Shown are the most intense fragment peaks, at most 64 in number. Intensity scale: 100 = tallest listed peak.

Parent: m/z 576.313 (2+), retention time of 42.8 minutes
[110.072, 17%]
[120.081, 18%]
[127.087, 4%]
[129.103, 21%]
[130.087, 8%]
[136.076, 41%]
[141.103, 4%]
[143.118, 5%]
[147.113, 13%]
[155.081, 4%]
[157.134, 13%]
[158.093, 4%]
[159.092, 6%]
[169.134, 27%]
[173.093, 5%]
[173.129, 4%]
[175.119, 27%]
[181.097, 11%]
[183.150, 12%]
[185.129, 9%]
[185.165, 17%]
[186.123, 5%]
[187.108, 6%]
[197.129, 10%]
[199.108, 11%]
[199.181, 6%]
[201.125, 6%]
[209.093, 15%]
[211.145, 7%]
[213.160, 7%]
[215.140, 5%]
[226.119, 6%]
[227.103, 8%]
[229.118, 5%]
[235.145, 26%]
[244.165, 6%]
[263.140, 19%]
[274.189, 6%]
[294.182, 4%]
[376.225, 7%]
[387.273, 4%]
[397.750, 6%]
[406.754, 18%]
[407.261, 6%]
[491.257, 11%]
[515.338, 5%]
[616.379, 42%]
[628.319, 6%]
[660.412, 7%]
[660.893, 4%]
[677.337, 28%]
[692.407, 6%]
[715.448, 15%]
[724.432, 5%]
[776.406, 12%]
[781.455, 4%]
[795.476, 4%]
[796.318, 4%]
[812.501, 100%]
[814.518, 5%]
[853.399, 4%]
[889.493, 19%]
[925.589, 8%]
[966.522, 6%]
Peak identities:
y1+ +R: 175.12
y5+: 491.26
y6+ +W: 677.34
y7+ +V: 776.41
y8+ +L: 889.49
b2+ +YV: 263.14
b3+ +L: 376.23
y1-NH3+: 158.09
a2+: 235.15
imm. Y: 136.08
imm. W: 159.09
Shortlist:
  YVLVWGTSAR (high)
Elemental formula: C54H82N14O14 | Monoisotopic mass: 1150.6135 Da | Matched intensity: 26% | Neutral mass: 1150.611 Da | Order not shown by the fragments: Y1-V2, G6-A9
Another precursor seems to contribute: EPIPVTQLVR, 2+, precursor 576.34. Ions: b2+ 227.10, y2+ 274.19, y3+ 387.27, y5+ 616.38, y6+ 715.45, y7+ 812.50, y8+ 925.59

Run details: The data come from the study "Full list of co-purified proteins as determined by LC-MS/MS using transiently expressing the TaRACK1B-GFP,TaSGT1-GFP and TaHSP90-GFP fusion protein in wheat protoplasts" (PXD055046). Origin (species): Triticum aestivum. The sample was digested using trypsin. Which fragmentation method? HCD.